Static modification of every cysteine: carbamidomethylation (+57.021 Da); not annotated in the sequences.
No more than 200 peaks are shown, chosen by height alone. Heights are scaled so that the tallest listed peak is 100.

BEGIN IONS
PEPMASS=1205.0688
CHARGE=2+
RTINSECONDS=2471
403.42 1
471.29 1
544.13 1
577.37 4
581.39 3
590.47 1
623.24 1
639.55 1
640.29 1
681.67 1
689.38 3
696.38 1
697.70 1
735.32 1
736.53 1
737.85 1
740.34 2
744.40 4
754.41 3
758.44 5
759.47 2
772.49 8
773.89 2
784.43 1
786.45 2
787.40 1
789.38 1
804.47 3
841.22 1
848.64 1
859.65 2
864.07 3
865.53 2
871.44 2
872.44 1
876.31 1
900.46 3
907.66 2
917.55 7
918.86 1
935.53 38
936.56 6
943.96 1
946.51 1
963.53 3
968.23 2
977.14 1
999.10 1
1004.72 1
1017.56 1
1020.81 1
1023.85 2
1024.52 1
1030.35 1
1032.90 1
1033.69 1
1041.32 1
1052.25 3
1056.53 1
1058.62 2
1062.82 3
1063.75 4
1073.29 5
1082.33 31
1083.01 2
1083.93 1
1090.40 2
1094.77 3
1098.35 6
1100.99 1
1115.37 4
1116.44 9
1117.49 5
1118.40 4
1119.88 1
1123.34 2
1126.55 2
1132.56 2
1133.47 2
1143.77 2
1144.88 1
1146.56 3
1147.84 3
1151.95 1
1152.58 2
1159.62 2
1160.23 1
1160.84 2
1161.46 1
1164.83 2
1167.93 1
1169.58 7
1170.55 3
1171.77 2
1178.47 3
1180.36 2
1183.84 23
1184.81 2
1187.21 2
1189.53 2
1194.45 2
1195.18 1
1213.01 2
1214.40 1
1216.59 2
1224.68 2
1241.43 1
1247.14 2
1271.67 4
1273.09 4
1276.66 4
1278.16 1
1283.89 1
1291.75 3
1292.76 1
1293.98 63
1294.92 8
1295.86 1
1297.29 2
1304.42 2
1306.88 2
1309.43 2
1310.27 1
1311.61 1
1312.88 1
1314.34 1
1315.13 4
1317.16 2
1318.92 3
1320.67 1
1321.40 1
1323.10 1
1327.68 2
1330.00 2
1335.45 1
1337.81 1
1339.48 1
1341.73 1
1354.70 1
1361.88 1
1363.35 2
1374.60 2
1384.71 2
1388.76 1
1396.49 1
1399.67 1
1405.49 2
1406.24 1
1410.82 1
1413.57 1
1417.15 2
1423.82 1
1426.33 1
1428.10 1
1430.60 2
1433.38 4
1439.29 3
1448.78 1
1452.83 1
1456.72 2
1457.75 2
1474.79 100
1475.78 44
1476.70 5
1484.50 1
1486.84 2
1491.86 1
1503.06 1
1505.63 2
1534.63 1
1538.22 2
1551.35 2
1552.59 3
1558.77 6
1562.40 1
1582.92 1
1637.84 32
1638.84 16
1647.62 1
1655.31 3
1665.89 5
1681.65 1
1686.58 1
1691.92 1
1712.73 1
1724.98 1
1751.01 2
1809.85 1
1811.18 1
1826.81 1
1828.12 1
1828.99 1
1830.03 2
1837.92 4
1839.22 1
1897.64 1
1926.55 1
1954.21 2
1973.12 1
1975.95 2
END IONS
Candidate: DMPLDSLYPTASNFIYFETGK
Certainty: firm
Alternative assignments: nothing close
Mods: none
Molecular formula: C111H161N23O35S
Calculated mass: 2408.1246 Da
Intensity explained: 42%
Matched peaks: y_13 = 1474.79, y_13 isotope = 1475.78, b_8 = 935.53, y_14 = 1637.84, y_19^2+ = 1082.33, y_14 isotope = 1638.84, b_7 = 772.49, b_8-18 = 917.55, b_8 isotope = 936.56, b_15 = 1665.89, y_16 = 1837.92, y_11 = 1276.66, y_5 = 581.39, y_12^2+ = 689.38, b_12 = 1291.75, b_7-18 = 754.41, y_13-17 = 1457.75, b_10 = 1133.47, b_12 isotope = 1292.76

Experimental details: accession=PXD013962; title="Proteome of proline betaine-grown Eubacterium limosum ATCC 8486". The sample under study is from Eubacterium limosum. Conditions of this sample: strain: ATCC 8486; material: cells; medium: defined medium with 50 mM proline betaine; treatment: growth substrate proline betaine. The enzyme used for digestion was trypsin. Which instrument? Orbitrap Fusion. Expect fragment mass errors of up to 0.5 m/z.